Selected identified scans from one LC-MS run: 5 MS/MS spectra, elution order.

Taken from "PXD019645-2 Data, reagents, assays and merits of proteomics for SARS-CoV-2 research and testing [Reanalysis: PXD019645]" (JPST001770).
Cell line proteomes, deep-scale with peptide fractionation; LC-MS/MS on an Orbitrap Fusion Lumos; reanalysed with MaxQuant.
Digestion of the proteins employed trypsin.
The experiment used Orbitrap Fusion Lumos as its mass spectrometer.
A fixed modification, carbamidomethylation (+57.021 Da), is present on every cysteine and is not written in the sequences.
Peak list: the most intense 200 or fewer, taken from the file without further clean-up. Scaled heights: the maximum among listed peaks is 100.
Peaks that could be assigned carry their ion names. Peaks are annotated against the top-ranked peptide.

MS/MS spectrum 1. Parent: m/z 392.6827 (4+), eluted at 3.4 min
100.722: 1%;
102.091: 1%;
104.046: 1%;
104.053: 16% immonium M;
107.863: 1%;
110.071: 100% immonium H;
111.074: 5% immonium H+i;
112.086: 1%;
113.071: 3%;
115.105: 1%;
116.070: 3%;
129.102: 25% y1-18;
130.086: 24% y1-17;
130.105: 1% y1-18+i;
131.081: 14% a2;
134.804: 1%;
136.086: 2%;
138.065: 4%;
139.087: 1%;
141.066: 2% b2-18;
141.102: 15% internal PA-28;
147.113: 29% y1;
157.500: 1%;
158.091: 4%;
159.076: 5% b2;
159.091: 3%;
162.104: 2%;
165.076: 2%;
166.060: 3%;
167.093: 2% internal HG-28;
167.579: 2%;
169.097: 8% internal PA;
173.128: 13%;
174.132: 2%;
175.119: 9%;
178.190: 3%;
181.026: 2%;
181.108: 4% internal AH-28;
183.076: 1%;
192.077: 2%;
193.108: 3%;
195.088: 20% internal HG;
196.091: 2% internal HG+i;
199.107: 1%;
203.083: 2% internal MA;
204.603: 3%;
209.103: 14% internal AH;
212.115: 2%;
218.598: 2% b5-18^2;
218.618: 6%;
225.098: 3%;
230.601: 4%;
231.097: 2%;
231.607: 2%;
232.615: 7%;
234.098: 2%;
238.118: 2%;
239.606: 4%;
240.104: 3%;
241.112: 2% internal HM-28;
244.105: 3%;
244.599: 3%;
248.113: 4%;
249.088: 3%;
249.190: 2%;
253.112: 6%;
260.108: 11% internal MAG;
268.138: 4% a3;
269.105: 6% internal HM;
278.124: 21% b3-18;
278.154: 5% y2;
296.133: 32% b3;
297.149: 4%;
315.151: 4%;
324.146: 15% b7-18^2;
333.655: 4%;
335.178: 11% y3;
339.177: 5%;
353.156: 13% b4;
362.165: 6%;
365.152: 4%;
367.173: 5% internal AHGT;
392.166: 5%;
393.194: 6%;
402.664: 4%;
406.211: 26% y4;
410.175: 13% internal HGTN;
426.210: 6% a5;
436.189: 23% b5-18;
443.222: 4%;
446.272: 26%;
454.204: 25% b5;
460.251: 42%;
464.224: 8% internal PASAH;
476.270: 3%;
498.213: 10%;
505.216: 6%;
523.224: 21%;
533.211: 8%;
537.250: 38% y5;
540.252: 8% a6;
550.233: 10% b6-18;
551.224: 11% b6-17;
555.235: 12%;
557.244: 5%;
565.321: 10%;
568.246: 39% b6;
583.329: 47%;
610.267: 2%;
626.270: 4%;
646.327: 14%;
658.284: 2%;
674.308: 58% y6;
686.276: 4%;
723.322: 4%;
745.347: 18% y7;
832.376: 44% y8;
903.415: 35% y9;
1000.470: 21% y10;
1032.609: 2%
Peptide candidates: {"SAHGTNPASAHMAGMK": "very high, 99%"}
Chemical formula: C63H102N22O21S2 | Calculated monoisotopic mass: 1566.7031 Da | Precursor error: -0.9 ppm | Intensity explained: 67% | Neutral mass: 1566.702 Da

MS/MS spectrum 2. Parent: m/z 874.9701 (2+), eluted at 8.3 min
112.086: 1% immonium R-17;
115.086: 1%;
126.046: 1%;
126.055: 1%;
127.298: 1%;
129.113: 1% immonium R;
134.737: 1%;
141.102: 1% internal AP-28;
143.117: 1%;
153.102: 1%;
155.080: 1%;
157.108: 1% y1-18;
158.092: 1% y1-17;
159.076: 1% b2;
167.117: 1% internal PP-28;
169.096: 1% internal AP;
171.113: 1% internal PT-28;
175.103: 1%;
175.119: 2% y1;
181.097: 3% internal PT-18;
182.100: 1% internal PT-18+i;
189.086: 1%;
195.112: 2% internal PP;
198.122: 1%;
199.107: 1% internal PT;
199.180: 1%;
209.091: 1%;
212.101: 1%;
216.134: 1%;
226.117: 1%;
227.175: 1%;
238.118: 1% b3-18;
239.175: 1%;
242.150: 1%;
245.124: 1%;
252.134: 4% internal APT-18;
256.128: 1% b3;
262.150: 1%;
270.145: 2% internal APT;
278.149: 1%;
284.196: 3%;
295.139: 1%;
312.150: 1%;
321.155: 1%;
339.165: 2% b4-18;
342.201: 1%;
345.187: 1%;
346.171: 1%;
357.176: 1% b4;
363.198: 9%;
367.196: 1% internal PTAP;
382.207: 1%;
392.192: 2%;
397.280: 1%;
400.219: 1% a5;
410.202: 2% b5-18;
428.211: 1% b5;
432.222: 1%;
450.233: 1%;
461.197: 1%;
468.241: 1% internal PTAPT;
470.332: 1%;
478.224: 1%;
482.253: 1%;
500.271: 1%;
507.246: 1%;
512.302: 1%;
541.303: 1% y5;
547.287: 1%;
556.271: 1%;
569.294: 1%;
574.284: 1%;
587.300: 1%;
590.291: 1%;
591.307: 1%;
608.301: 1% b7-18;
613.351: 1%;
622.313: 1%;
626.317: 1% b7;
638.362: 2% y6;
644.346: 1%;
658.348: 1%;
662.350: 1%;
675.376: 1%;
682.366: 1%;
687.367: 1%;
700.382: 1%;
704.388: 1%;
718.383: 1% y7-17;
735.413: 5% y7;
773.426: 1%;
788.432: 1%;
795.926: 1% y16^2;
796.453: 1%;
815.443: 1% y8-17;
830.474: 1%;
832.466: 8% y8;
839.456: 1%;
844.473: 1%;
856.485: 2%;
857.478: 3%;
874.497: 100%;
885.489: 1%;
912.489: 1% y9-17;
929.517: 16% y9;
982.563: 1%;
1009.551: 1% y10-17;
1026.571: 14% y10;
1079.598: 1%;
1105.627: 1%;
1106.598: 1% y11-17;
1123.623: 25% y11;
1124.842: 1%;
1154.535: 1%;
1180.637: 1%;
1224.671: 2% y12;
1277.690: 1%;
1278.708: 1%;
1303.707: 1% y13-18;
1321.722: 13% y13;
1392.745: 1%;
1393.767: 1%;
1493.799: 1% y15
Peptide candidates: {"SAPTAPTPPPPPPPATPR": "very high, 99%"}
Chemical formula: C80H125N21O23 | Calculated monoisotopic mass: 1747.9257 Da | Precursor error: -0.0 ppm | Intensity explained: 45% | Neutral mass: 1747.926 Da

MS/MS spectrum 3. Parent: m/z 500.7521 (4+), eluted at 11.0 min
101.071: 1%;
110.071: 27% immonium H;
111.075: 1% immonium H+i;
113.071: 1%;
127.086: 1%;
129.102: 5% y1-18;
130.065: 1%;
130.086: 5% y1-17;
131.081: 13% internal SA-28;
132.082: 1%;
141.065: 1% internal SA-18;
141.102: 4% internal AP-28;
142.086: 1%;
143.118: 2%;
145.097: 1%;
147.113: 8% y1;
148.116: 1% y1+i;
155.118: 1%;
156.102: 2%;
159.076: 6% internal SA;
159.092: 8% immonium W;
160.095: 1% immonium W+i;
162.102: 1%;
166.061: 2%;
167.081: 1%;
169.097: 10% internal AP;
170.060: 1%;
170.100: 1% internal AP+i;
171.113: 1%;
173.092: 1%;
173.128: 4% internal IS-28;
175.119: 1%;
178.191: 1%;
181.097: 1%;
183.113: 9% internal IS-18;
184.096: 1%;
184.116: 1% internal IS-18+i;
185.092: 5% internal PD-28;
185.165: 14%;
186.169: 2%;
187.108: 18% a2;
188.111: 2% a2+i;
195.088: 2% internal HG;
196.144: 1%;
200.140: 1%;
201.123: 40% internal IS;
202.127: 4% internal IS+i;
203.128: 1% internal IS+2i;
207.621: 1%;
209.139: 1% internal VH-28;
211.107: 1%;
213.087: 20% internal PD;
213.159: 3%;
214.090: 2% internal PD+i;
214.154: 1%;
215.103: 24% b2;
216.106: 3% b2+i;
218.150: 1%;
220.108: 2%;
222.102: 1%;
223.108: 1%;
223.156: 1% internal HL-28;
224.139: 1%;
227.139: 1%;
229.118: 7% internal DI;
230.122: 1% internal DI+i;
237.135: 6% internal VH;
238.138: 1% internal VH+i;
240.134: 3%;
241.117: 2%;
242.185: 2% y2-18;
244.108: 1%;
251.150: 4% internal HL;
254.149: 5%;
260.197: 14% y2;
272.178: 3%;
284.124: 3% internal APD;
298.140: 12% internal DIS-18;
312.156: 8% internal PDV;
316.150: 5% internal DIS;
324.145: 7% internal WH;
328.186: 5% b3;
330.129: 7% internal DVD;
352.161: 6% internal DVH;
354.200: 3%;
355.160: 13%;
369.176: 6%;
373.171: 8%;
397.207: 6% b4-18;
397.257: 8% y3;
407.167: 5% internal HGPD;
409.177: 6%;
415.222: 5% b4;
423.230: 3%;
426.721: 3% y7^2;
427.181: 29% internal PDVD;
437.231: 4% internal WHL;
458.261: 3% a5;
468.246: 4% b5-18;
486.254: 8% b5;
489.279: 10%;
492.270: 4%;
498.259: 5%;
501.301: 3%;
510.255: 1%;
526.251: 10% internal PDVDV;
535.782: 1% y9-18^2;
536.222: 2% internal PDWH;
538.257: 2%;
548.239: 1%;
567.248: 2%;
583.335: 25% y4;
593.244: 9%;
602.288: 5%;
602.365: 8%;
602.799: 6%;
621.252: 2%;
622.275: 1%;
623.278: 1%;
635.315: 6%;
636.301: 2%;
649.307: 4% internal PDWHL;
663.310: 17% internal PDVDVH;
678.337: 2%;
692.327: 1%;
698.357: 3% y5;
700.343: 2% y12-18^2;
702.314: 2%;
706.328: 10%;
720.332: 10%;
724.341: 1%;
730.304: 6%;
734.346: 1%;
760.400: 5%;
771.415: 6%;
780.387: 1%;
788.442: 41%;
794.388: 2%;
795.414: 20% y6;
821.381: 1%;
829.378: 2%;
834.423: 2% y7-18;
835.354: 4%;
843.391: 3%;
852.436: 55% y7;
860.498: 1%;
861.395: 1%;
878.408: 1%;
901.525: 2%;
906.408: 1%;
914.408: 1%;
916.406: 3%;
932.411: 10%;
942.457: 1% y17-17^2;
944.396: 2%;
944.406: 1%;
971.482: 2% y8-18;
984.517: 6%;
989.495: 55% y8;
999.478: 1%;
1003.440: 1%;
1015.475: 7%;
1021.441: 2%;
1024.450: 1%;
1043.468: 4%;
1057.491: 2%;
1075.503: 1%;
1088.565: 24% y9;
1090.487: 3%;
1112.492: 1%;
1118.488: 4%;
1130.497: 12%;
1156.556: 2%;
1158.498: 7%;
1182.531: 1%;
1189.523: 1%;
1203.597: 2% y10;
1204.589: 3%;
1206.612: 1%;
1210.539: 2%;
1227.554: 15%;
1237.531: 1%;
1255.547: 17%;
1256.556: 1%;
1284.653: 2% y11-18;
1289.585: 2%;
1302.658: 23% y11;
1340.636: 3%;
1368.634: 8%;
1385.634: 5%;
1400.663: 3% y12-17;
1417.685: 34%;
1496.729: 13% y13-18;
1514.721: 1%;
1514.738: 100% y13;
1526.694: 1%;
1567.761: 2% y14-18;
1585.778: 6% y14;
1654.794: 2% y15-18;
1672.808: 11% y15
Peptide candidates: {"VDISAPDVDVHGPDWHLK": "very high, 99%"}
Chemical formula: C90H134N24O28 | Calculated monoisotopic mass: 1998.9799 Da | Precursor error: -0.3 ppm | Intensity explained: 64% | Neutral mass: 1998.979 Da

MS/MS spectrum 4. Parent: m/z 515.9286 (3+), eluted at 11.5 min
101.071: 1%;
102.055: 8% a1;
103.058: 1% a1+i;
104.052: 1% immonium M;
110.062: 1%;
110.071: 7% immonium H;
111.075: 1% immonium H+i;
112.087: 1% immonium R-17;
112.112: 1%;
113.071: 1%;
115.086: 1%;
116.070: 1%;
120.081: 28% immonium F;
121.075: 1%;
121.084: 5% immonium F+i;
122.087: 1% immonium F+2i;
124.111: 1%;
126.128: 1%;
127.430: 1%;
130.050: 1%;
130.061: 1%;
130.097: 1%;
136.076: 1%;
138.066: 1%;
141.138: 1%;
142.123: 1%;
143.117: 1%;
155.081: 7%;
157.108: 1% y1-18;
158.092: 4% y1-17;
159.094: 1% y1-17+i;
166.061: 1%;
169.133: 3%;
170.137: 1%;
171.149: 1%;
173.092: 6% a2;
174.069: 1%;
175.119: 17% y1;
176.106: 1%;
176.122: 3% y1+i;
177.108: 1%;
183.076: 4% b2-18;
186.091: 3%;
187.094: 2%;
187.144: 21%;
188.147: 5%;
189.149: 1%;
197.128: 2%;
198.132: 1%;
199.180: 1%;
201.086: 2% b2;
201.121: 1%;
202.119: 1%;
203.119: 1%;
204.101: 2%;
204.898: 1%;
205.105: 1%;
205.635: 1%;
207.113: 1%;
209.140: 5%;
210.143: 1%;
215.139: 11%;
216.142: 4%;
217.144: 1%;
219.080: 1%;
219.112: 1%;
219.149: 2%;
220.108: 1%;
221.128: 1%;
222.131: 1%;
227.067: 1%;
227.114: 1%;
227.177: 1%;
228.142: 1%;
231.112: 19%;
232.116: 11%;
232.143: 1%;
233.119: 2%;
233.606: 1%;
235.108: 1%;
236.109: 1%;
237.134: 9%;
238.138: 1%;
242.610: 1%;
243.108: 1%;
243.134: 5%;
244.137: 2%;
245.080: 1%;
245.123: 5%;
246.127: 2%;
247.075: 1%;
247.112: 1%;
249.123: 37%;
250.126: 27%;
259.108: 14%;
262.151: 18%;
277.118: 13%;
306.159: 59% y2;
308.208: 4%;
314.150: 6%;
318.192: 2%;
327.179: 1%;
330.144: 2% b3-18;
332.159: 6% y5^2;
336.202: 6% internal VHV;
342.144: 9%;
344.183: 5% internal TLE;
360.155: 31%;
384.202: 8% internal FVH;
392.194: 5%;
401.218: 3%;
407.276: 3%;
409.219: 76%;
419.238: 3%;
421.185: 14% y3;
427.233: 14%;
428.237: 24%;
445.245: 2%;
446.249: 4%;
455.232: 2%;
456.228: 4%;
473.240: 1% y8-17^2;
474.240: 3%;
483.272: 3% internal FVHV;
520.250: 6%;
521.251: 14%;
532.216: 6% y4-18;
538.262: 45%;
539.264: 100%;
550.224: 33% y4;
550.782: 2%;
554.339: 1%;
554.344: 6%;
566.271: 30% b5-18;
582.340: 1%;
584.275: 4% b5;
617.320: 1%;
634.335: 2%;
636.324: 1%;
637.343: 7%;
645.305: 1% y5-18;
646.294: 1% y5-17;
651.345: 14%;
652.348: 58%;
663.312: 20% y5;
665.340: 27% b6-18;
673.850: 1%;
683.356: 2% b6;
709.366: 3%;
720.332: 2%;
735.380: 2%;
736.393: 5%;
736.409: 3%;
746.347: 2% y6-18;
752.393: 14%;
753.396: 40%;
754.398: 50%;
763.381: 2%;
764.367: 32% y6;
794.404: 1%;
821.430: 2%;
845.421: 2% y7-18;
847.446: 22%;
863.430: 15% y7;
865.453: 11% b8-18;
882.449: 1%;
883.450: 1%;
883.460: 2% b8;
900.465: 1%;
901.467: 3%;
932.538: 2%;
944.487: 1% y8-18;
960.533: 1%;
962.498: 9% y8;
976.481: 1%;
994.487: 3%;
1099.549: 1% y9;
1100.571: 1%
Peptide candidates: {"EAFVHVVTLEDMR": "very high, 99%"}
Chemical formula: C68H108N18O21S | Calculated monoisotopic mass: 1544.7657 Da | Precursor error: -1.1 ppm | Intensity explained: 31% | Neutral mass: 1544.764 Da

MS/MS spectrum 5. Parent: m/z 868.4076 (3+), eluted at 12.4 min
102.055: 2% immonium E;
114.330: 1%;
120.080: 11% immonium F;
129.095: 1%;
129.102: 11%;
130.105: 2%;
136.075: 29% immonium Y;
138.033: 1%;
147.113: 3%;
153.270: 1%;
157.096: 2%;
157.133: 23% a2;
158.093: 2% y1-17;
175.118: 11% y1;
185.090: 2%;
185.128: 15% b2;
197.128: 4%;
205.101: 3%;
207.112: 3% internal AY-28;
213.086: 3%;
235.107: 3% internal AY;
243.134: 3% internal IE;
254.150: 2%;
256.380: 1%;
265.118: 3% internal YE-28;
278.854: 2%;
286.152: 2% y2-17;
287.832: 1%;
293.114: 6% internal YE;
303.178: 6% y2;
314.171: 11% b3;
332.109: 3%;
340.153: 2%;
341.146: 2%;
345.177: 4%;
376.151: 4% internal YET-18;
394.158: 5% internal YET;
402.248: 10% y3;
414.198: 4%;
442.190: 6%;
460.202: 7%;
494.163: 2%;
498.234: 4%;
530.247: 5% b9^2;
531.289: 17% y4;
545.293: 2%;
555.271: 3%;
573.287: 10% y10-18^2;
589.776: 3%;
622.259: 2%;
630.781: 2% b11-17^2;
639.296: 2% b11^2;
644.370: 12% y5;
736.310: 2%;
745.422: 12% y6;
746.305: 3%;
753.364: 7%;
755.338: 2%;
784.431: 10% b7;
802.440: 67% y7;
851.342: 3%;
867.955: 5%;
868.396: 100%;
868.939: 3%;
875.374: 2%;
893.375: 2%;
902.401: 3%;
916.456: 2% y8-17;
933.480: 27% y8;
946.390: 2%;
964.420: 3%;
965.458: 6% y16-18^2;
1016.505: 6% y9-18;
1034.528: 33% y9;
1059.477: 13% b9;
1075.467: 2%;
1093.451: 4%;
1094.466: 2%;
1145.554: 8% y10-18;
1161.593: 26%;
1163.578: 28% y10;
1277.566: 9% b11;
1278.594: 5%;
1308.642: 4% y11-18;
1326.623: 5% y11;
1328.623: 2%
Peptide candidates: {"AIEIDNKCDFAYETMGTIEVQR": "very high, 99%"}
Chemical formula: C111H175N29O39S2 | Calculated monoisotopic mass: 2602.2043 Da | Precursor error: -1.3 ppm | Intensity explained: 62% | Neutral mass: 2602.201 Da